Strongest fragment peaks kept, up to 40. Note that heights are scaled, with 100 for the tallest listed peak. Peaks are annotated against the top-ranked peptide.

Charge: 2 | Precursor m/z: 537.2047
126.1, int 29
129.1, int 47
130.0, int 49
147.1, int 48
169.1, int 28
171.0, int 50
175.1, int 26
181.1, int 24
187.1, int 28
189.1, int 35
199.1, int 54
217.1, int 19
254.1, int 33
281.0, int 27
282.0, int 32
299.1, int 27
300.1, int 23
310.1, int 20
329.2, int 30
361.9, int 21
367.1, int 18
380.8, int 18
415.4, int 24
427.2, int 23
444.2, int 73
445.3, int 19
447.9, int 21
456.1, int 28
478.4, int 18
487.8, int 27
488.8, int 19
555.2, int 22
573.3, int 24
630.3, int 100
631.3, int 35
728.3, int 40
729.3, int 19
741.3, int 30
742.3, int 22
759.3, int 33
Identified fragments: y1 +K = 147.1; y3 +S[+79.9663]L = 427.2; y6 +GED = 728.3; b2 +ES = 217.1; y1-H2O = 129.1; y3-H3PO4 = 329.2; y4-H3PO4 = 444.2; y5-H3PO4 = 573.3; y6-H3PO4 = 630.3; y7-H3PO4 = 759.3; b2-H2O = 199.1; a2 = 189.1; y4-H3PO4 13C = 445.3; y6-H3PO4 13C = 631.3; y6 13C = 729.3
Peptide matches:
- ESEGEDS[+79.9663]LK (prob. 0.99)
Formula: C39H65N10O23P | Calculated mass: 1072.3962 Da | Error: -1.2 ppm | Bonds covered: 4 of 8 | Species: Mus musculus | Residues the ladder does not order: E1-S2, G4-D6, S7-L8

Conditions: The origin of the sample is Mus musculus. The mass spectrometer used for acquisition was Orbitrap Fusion Lumos. Fragment masses are of low resolution, good to about 0.5 m/z.